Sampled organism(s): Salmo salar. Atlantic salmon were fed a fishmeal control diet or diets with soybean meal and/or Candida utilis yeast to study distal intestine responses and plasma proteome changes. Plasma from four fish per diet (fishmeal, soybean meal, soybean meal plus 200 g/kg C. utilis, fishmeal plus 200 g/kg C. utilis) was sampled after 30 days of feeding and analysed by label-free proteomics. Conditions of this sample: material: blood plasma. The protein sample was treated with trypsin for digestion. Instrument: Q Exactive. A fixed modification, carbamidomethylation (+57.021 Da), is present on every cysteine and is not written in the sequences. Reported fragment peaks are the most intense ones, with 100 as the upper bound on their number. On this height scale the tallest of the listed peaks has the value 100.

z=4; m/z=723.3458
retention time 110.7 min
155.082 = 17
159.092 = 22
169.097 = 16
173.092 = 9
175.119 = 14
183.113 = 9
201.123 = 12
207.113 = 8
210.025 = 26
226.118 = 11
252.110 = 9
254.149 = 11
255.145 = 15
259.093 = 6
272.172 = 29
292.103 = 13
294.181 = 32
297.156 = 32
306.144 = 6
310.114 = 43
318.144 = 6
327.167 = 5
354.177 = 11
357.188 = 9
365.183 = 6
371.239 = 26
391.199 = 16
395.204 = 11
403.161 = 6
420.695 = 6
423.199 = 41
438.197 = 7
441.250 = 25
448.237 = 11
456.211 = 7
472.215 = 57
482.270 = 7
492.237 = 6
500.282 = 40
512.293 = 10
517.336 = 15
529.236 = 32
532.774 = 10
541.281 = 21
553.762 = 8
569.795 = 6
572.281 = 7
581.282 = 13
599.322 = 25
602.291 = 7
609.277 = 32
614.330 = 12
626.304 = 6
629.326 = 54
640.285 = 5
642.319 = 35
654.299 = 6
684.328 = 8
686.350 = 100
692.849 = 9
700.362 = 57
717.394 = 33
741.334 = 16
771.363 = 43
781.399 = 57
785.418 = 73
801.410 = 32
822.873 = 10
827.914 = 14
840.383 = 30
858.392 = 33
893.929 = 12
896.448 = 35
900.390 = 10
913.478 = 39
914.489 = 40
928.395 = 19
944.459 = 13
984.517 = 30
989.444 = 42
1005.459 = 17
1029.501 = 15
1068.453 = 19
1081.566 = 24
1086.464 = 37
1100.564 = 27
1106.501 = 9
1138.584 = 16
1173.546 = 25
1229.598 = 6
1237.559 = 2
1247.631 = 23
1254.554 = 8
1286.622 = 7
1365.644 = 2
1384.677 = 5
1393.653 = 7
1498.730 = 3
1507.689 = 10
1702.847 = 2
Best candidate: RAENGLESFTMGVNHFADLTAEEVPR (0.90)
PTMs: none
Intensity explained: 24%
Bonds covered: 14 of 25
Protein: Cystein proteinase inhibitor protein salarin (salarin, Q70SU8)
Protein positions: 311-336
Organism: Salmo salar
Precursor neutral mass: 2889.354 Da
Order not shown by the fragments: R1-E3, N4-M11, G12-V13, A17-D18
Peak annotations: 175.12: y1, 255.15: y2-NH3, 272.17: y2, 357.19: b3, 371.24: y3, 420.70: b8-NH3++, 482.27: y4-H2O, 500.28: y4, 629.33: y5, 684.33: y12-NH3++, 692.85: y12++, 700.36: y6, 801.41: y7, 827.91: y15++, 840.38: b8-NH3, 914.49: y8, 1100.56: y10, 1173.55: y21-NH3++, 1247.63: y11, 1384.68: y12, 1498.73: y13